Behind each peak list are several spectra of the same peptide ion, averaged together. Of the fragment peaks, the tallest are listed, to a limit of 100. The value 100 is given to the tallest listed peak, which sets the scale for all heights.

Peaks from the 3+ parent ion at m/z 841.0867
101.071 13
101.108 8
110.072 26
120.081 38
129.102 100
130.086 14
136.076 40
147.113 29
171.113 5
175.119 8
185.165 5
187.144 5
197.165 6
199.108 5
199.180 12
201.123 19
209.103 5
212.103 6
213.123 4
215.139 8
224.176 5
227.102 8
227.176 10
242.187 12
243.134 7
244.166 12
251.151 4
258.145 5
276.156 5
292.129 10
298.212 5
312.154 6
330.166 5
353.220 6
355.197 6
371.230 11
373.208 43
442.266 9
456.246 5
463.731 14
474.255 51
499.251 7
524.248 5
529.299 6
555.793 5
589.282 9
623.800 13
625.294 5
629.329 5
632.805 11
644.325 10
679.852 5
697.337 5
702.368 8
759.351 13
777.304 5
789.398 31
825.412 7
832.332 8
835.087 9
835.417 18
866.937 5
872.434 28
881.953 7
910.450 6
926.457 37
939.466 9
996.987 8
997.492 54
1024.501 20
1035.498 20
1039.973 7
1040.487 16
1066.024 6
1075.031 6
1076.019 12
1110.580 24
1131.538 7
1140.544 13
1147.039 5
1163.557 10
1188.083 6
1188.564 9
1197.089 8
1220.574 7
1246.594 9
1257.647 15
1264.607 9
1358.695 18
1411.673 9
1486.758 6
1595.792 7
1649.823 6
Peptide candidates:
1. KLEASN(deam)DIYQTFIAHSIDTPEK 99%
Modifications: deamidation on N6
Molecular formula: C112H173N27O39
From protein: Cytochrome c-type protein TorC (torC, P33226)
Residues: 93-114
Taxon: Escherichia coli
Assignments: 101.071 -> Q immonium | 101.108 -> a1 | 110.072 -> H immonium | 120.081 -> F immonium | 129.102 -> y1-H2O | 130.086 -> y1-NH3 | 136.076 -> Y immonium | 147.113 -> y1 | 171.113 -> int. TP-CO | 199.108 -> int. TP | 201.123 -> int. SI | 209.103 -> int. AH | 213.123 -> b4-NH3++ | 215.139 -> int. LE-CO | 224.176 -> b2-H2O | 227.102 -> int. PE | 242.187 -> b2 | 243.134 -> int. LE | 258.145 -> y2-H2O | 276.156 -> y2 | 292.129 -> int. YQ | 312.154 -> int. IDT-H2O | 330.166 -> int. IDT | 353.220 -> b3-H2O | 355.197 -> y3-H2O | 371.230 -> b3 | 373.208 -> y3 | 442.266 -> b4 | 456.246 -> y4-H2O | 463.731 -> y8++ | 474.255 -> y4 | 499.251 -> y9++ | 529.299 -> b5 | 555.793 -> y10++ | 589.282 -> y5 | 623.800 -> b11-H2O++ | 629.329 -> y11++ | 632.805 -> b11++ | 644.325 -> b6 | 679.852 -> y12++ | 697.337 -> b12-H2O++ | 702.368 -> y6 | 759.351 -> b7 | 789.398 -> y7 | 825.412 -> y14++ | 835.087 -> precursor-H2O+++ | 835.417 -> precursor-NH3+++ | 866.937 -> b15++ | 872.434 -> b8 | 881.953 -> y15++ | 910.450 -> b16++ | 926.457 -> y8 | 939.466 -> y16++ | 996.987 -> y17++ | 997.492 -> y9 | 1024.501 -> b18++ | 1035.498 -> b9 | 1040.487 -> y18++ | 1066.024 -> b19-H2O++ | 1075.031 -> b19++ | 1076.019 -> y19++ | 1110.580 -> y10 | 1131.538 -> y20-H2O++ | 1140.544 -> y20++ | 1163.557 -> b10 | 1188.083 -> b21++ | 1188.564 -> y21-NH3++ | 1197.089 -> y21++ | 1246.594 -> b11-H2O | 1257.647 -> y11 | 1264.607 -> b11 | 1358.695 -> y12 | 1411.673 -> b12 | 1486.758 -> y13 | 1595.792 -> b14 | 1649.823 -> y14

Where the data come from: Sampled organism(s): Escherichia coli. The data were collected using HCD fragmentation.